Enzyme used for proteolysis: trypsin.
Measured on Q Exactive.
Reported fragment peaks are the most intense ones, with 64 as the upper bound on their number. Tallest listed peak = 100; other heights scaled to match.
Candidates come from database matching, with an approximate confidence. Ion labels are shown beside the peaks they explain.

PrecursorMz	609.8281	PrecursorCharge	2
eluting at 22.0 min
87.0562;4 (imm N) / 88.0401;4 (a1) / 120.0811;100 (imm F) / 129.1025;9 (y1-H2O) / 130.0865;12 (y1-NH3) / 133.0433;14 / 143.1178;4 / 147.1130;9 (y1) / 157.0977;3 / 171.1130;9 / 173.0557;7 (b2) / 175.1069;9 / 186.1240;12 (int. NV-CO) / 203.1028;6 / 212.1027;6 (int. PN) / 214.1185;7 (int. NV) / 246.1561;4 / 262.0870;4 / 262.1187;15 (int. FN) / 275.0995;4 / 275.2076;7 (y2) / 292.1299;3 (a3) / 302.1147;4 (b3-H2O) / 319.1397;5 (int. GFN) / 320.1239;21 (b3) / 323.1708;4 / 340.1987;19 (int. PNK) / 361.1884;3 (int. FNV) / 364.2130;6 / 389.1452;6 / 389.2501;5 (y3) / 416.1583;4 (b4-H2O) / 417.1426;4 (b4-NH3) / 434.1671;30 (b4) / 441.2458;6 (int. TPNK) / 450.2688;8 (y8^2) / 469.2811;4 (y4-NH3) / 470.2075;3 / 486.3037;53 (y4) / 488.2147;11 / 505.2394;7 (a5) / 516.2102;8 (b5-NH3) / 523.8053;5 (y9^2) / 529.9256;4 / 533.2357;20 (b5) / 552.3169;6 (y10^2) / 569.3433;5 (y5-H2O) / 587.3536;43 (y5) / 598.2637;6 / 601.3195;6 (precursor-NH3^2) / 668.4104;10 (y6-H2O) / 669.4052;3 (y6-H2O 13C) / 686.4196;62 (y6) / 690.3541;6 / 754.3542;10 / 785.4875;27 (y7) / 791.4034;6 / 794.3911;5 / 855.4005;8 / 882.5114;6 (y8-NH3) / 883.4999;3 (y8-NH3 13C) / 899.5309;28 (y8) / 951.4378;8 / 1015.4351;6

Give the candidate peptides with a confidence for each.
DGFNVVTPNKK
How sure: secure, 99%
Apparently also in the isolation window: TTC[Carbamidomethyl]TGVEM[Oxidation]FR (2+), giving b2 203.10, y4 598.26, y6 754.35, y7 855.40, y8 1015.44